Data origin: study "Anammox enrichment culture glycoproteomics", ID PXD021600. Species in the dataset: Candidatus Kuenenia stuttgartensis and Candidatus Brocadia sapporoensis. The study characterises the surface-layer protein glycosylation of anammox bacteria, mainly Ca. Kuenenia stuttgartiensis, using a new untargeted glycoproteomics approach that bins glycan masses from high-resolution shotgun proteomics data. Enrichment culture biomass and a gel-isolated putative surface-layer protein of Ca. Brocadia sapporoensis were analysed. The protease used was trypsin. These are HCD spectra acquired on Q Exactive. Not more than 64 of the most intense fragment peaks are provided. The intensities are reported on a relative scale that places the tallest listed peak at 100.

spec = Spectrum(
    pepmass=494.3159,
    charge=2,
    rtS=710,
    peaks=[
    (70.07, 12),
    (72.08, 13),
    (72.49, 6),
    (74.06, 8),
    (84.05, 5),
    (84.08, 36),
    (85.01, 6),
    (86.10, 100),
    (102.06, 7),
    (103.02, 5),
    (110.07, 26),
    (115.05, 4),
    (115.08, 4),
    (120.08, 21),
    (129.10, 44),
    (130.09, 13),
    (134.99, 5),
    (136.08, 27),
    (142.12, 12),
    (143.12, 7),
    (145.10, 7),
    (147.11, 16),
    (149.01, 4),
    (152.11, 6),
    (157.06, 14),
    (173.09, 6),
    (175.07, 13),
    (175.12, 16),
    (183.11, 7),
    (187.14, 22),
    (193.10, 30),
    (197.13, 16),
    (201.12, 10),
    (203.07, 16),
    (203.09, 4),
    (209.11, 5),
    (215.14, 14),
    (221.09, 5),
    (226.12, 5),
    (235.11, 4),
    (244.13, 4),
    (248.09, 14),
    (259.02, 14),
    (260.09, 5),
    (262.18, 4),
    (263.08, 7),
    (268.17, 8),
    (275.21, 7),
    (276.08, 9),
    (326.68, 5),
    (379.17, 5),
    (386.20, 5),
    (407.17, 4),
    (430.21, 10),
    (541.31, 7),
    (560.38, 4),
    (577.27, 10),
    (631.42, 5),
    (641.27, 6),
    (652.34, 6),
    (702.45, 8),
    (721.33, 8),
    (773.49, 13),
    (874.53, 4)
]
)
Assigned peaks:
ion	m/z
y1	147.11
y2	275.21
y5	560.38
y6	631.42
y7	702.45
y8	773.49
y9	874.53
b2	215.14
y1-H2O	129.10
y1-NH3	130.09
b2-H2O	197.13
b3-H2O	268.17
a2	187.14
int. TAA-H2O	226.12
int. TAA	244.13
Imm-T	74.06
Imm-K-NH3	84.08
Imm-L/I	86.10
Peptide matches:
  LTAAATAIKK (99%)
Chemical formula: C44H82N12O13
Calculated mass: 986.6124 Da
Bond coverage: 7 of 9
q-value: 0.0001
Protein match: histidine kinase (KsCSTR_03180, Q1PXZ9)
Position in protein: 233-242
Species: Kuenenia stuttgartiensis
Measured neutral mass: 986.617 Da